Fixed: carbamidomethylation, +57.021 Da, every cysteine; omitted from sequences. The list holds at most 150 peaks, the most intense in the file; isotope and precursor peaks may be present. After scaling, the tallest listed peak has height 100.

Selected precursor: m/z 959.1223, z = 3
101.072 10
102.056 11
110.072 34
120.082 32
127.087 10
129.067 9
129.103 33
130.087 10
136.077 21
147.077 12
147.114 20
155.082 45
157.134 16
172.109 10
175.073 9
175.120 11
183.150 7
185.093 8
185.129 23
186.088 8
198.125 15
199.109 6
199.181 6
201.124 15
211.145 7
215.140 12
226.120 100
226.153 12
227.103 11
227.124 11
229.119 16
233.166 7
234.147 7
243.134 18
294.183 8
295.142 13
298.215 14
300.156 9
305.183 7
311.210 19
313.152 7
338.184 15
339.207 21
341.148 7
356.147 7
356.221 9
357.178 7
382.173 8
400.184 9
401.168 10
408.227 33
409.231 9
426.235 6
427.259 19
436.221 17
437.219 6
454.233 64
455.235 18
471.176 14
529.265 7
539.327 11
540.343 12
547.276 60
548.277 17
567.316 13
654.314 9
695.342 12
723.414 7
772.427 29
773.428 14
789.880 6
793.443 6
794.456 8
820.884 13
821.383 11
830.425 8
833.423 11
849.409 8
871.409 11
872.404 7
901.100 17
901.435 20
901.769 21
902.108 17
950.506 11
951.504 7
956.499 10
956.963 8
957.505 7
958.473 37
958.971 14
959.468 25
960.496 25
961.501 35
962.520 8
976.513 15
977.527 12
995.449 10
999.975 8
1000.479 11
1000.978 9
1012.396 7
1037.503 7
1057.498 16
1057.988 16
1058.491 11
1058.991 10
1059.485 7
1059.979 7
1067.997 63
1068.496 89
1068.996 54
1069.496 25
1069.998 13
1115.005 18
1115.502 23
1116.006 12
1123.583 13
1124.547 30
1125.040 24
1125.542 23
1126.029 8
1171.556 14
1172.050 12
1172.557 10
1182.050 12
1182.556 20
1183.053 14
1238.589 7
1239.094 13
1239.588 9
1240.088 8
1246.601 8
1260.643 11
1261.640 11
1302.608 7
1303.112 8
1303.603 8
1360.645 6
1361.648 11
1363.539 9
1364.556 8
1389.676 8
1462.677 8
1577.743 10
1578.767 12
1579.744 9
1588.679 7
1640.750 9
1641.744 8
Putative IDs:
1) SSPGALDLPEEDFQEHFGFPKPSTDK, almost certain
Modifications: none | Chemical formula: C129H187N31O44 | Bond coverage: 14 of 25 | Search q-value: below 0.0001 | From protein: Thiosulfate sulfurtransferase (CAALFM_CR07020WA, A0A1D8PTD8) | Residues: 111-136 | Measured neutral mass: 2874.345 Da
What each peak is: Imm-Q (101.07) | Imm-E (102.06) | Imm-H (110.07) | Imm-F (120.08) | y1-H2O (129.10) | y1-NH3 (130.09) | a2 (147.08) | y1 (147.11) | b2 (175.07) | int(PGA) (226.12) | int(PGA) isotope (227.12) | int(ALD) (300.16) | int(SPGA) (313.15) | y6 2+ (338.18) | int(PGAL) (339.21) | int(PEE) (356.15) | int(GALD) (357.18) | b5-H2O (382.17) | b5 (400.18) | int(PSTD) (401.17) | int(PGALD) (454.23) | int(PGALD) isotope (455.24) | int(PEED) (471.18) | y5-H2O (529.27) | y5 (547.28) | y5 isotope (548.28) | int(PGALDL) (567.32) | y12 2+ (695.34) | y7 (772.43) | y7 isotope (773.43) | y24 3+ (901.10) | y24 3+ isotope (901.44) | y24 3+ 2nd isotope (901.77) | y24 3+ 3rd isotope (902.11) | y9 (976.51) | y18 2+ (1068.00) | y18 2+ isotope (1068.50) | y18 2+ 2nd isotope (1069.00) | y18 2+ 3rd isotope (1069.50) | y10 (1123.58) | y19 2+ (1124.55) | y19 2+ isotope (1125.04) | y19 2+ 2nd isotope (1125.54) | y20 2+ (1182.05) | y20 2+ isotope (1182.56) | y20 2+ 2nd isotope (1183.05) | y21 2+ (1238.59) | y21 2+ isotope (1239.09) | y21 2+ 2nd isotope (1239.59) | y21 2+ 3rd isotope (1240.09) | y11 (1260.64) | y11 isotope (1261.64) | y23 2+ (1302.61) | y23 2+ isotope (1303.11) | y23 2+ 2nd isotope (1303.60) | y12 (1389.68)

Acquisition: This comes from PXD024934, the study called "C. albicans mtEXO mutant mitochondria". Organism(s): Candida albicans. Sample conditions: material: isolated mitochondria; extract: FASP trypsin digest. Proteins were subjected to digestion with trypsin. MS instrument: LTQ Orbitrap Elite | fragmentation: HCD.